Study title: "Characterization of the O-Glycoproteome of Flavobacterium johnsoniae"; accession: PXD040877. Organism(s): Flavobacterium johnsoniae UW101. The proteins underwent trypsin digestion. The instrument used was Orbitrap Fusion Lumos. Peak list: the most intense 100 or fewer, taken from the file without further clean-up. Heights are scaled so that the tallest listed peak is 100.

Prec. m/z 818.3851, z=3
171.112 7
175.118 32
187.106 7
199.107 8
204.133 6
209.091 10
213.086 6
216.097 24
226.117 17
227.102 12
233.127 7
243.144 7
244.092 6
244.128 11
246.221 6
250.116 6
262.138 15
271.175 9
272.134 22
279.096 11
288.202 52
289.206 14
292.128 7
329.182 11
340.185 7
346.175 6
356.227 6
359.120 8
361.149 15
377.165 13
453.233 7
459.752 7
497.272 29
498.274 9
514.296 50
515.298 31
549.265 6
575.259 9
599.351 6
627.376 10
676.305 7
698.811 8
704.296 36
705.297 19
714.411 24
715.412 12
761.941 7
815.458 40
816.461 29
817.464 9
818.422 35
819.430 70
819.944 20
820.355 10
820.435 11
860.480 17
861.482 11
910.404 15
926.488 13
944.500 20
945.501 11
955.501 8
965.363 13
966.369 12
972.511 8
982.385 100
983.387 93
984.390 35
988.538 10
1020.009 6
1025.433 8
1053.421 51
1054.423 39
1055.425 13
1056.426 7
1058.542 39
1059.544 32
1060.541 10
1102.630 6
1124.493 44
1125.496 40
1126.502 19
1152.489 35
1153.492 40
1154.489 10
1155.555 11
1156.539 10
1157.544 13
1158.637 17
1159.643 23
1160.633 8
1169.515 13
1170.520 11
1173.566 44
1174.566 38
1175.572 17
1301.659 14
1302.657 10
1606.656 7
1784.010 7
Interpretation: RDW[Oxidation]TEYDAVKDNETSIPEIR (prob. 75%)
Peak labels: 171.112 [int(AV)], 175.118 [y1], 199.107 [int(PE-CO)], 209.091 [int(PE-H2O)], 216.097 [int(NE-CO)], 227.102 [int(PE)], 244.092 [int(NE)], 244.128 [int(KD)], 271.175 [y2-NH3], 272.134 [b2], 279.096 [int(YD)], 288.202 [y2], 289.206 [y2+i], 340.185 [int(IPE)], 359.120 [int(DNE)], 497.272 [y4-NH3], 498.274 [y4-NH3+i], 514.296 [y4], 515.298 [y4+i], 575.259 [b4], 627.376 [y5], 676.305 [a5], 704.296 [b5], 705.297 [b5+i], 714.411 [y6], 715.412 [y6+i], 815.458 [y7], 816.461 [y7+i], 817.464 [y7+2i], 926.488 [y8-H2O], 944.500 [y8], 945.501 [y8+i], 965.363 [b7-NH3], 966.369 [b7-NH3+i], 982.385 [b7], 983.387 [b7+i], 984.390 [b7+2i], 1025.433 [a8], 1053.421 [b8], 1054.423 [b8+i], 1055.425 [b8+2i], 1056.426 [b8+3i], 1058.542 [y9], 1059.544 [y9+i], 1060.541 [y9+2i], 1124.493 [a9], 1125.496 [a9+i], 1126.502 [a9+2i], 1152.489 [b9], 1153.492 [b9+i], 1154.489 [b9+2i], 1155.555 [y10-H2O], 1156.539 [y10-NH3], 1157.544 [y10-NH3+i], 1173.566 [y10], 1174.566 [y10+i], 1175.572 [y10+2i], 1301.659 [y11], 1302.657 [y11+i]